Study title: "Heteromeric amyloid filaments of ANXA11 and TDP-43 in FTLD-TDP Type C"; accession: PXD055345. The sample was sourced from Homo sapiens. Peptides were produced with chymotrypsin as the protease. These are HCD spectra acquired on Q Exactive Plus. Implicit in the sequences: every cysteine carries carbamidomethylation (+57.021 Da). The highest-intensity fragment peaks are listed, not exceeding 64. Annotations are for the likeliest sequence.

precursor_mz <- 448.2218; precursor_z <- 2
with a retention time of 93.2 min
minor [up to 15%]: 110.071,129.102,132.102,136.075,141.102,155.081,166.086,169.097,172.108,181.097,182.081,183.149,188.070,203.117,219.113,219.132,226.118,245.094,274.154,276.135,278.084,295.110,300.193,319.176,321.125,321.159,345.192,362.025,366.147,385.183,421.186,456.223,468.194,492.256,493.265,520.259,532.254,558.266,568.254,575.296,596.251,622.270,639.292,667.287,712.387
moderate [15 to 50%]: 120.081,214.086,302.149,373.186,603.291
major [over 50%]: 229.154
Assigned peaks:
* 120.081 = imm F
* 132.102 = y1
* 141.102 = int AP-CO
* 155.081 = int PG
* 169.097 = int AP
* 219.113 = int FA
* 229.154 = y2
* 245.094 = int M[Oxidation]P
* 276.135 = int GFA
* 295.110 = b2
* 300.193 = y3
* 302.149 = int PGF
* 373.186 = int PGFA
* 385.183 = b4-CH4SO
* 532.254 = b5-CH4SO
* 568.254 = a5
* 596.251 = b5
* 603.291 = b6-CH4SO
* 639.292 = a6
* 667.287 = b6
Proposed sequence: FM[Oxidation]PGFAPL
Chance of being right: 95%
Lower-ranked matches: none
Mass error: -2.1 ppm
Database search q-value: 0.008
Observed mass: 894.429 Da
Order not shown by the fragments: F1-M2, P3-F5